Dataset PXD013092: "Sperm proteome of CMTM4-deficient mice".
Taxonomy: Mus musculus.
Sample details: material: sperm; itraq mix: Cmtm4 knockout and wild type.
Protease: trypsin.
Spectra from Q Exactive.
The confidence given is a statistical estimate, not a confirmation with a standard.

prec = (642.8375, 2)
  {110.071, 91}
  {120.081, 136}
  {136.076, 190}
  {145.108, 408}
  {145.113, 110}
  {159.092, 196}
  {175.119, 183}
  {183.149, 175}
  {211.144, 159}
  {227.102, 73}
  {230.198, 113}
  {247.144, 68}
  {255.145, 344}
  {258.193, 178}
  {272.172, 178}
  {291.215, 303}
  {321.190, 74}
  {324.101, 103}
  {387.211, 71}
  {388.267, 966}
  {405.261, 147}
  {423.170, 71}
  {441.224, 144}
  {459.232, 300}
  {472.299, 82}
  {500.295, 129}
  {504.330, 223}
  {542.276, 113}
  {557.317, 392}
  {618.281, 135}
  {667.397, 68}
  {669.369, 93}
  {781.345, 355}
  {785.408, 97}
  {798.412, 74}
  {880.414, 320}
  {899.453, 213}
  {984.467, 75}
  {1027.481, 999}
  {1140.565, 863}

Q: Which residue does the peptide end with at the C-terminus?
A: Arginine [R].

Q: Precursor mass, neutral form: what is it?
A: Applying (m/z − 1.00728) × 2 yields 1283.660 Da.

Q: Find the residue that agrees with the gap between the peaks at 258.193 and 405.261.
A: The residue mass of phenylalanine (F) is 147.068, which matches the gap of 147.068.

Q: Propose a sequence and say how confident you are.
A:
1. (itraq4)-IFVYC(cam)WPR (confidence 99%)

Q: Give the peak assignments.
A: y(7) at 1027.48, tag ion at 145.11, y(5) at 781.35, y(2)-NH3 at 255.15, y(6) at 880.41, b(3) at 504.33, imm(W) at 159.09, imm(Y) at 136.08, y(1) at 175.12, b(1) at 258.19, y(2) at 272.17, b(2) at 405.26, y(3)-NH3 at 441.22, imm(F) at 120.08, y(4) at 618.28, a(1) at 230.20, internal YC(cam) at 324.10, internal VYC(cam) at 423.17, b(4) at 667.40, internal FV at 247.14

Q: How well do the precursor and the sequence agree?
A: Error in ppm: -0.2 (calculated m/z 642.8376).